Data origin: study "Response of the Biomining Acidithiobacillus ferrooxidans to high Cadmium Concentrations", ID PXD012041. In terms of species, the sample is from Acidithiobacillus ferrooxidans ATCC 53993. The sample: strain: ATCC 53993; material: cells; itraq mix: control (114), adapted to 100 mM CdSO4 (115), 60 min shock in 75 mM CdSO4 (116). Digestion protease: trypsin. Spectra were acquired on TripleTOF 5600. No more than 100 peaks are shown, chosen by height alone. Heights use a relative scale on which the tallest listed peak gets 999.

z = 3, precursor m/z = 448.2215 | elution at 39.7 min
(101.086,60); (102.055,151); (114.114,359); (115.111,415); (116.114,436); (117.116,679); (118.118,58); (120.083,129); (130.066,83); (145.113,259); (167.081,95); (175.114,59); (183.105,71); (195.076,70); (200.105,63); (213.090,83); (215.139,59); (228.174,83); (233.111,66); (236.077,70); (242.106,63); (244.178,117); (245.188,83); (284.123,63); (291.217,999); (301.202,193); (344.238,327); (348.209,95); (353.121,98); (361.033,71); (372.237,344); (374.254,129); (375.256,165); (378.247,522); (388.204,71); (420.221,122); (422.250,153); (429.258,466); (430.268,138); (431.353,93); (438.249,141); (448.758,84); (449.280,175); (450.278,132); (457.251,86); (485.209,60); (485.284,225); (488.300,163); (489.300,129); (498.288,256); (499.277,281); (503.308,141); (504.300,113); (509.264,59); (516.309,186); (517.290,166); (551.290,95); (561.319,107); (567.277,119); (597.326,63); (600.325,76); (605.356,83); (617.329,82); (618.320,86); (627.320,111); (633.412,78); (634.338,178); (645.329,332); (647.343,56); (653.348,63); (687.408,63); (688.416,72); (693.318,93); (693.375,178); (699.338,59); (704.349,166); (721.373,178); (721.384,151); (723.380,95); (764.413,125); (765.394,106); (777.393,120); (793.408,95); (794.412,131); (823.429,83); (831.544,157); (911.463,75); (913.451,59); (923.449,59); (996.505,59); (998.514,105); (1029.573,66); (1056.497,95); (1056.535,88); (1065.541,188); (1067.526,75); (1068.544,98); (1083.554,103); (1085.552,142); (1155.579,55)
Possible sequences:
- [iTRAQ4plex]-VGAGSEM[Oxidation]EMK[iTRAQ4plex] (confidence 0.65)
- [iTRAQ4plex]-VGAGSEMEM[Oxidation]K[iTRAQ4plex] (confidence 0.35)
The site of the modification is ambiguous.
Protein match: Chaperonin GroEL (groEL, B5EN19)
Residues: 381-390
Organism: Acidithiobacillus ferrooxidans
Precursor neutral mass: 1341.643 Da
Explained peaks for the first candidate: y1+ at 291.217; y2+ at 422.250; y3+ at 551.290; b1+ at 244.178; b2+ at 301.202; b3+ at 372.237; b4+ at 429.258; b6+ at 645.329; y4-CH4SO+ at 634.338; b5-H2O+ at 498.288; b6-H2O+ at 627.320; a3+ at 344.238; imm E at 102.055; tag reporter at 114.114; tag reporter at 115.111; tag reporter at 116.114; tag reporter at 117.116; tag reporter isotope at 118.118